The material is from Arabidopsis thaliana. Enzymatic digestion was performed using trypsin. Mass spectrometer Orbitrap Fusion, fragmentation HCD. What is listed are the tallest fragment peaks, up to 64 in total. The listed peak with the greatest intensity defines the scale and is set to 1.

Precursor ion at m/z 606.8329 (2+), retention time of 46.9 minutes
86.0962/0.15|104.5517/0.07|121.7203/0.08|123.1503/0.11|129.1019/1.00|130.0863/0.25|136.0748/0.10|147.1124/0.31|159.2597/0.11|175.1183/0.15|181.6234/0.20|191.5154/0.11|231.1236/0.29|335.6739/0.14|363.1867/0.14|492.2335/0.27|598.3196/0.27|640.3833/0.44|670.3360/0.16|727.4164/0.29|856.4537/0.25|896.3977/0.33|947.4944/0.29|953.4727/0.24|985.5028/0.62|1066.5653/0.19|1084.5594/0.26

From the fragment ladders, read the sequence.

Precursor at m/z 606.8329 and 2+, hence neutral mass 1211.651 Da.

The y ladder begins at 19.018 (water plus a proton) and is read from the C-terminus:
y1 147.1124: +128.0946 = K
y(n) 640.3833: +493.2709 = an unread stretch
y(n) 727.4164: +87.0331 = S
y(n) 856.4537: +129.0373 = E
y(n) 985.5028: +129.0491 = E
y(n) 1084.5594: +99.0566 = V
Intact peptide (MH+) less the final y ion: 128.10 = K

Reading from the N-terminal end, the b series starts at a proton (1.007):
b(n) 670.3360: +669.3287 = an unread stretch
b(n) 953.4727: +283.1367 = a gap that fits P + W (order open)
b(n) 1066.5653: +113.0926 = L/I
Between the last b ion and the whole peptide (MH+ - H2O): 128.08 = K

Joining the ladders at b 670.3360 and y 640.3833: 97.05 = P

Sequence with mass gaps: KVEESP<gap 283.1367>LK. L is written for L/I.

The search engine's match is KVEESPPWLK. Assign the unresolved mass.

PW accounts for the 283.1367 gap (calc. 283.132).
The whole peptide comes to 1211.655 Da, against 1211.651 measured.

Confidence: secure
Interpreted peaks: immonium L/I at 86.0962, y1-H2O at 129.1019, y1-NH3 at 130.0863, y1 at 147.1124, b6²⁺ at 335.6739, precursor-NH3²⁺ at 598.3196, y5 at 640.3833, b6 at 670.3360, y6 at 727.4164, y7 at 856.4537, b8 at 953.4727, y8 at 985.5028, b9 at 1066.5653, y9 at 1084.5594